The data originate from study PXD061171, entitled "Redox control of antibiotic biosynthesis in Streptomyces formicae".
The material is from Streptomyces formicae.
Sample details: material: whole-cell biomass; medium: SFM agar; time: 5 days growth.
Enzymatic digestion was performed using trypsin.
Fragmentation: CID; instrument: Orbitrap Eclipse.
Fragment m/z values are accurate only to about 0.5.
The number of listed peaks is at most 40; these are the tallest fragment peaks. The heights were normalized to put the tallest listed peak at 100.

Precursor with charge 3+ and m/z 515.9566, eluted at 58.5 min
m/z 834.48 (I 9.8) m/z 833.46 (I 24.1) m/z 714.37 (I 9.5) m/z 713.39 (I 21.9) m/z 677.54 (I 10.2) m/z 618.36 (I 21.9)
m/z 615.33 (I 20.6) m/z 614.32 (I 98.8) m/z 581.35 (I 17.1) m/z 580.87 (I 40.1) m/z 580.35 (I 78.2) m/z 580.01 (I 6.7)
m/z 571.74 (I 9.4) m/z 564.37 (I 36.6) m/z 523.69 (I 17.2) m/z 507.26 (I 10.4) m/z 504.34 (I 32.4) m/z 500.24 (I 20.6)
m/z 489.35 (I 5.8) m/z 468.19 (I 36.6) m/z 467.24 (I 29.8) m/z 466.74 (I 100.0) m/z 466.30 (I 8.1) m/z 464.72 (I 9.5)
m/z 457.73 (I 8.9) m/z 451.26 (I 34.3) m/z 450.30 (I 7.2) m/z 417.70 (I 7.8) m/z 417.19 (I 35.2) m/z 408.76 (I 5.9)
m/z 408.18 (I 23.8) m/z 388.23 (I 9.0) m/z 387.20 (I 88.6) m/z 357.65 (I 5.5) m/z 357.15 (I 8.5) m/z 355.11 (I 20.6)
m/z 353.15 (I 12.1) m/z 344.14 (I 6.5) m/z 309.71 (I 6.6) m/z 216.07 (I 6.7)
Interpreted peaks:
387.20,y3
500.24,y4
614.32,y5
713.39,y6
357.15,y6++
464.72,y8++
489.35,b2
618.36,b3
309.71,b3++
833.46,b5
417.19,b5++
466.74,b6++
523.69,b7++
580.35,b8++
408.18,b5-H2O++
457.73,b6-H2O++
677.54,b10-H2O++
388.23,y3 iso1
615.33,y5 iso1
714.37,y6 iso1
834.48,b5 iso1
Match: (+304.21)-IAESQVNIPDR
Confidence: 0.99
Mods: a TMTpro tag on the N-terminus | Formula: C60[13C]7H113N17[15N]2O22 | Monoisotopic mass: 1544.8483 Da | Precursor error: -0.2 ppm | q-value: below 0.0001 | Organism: Streptomyces formicae | Measured neutral mass: 1544.848 Da | Residues whose order the peaks leave open: I1-A2, S4-Q5, P9-R11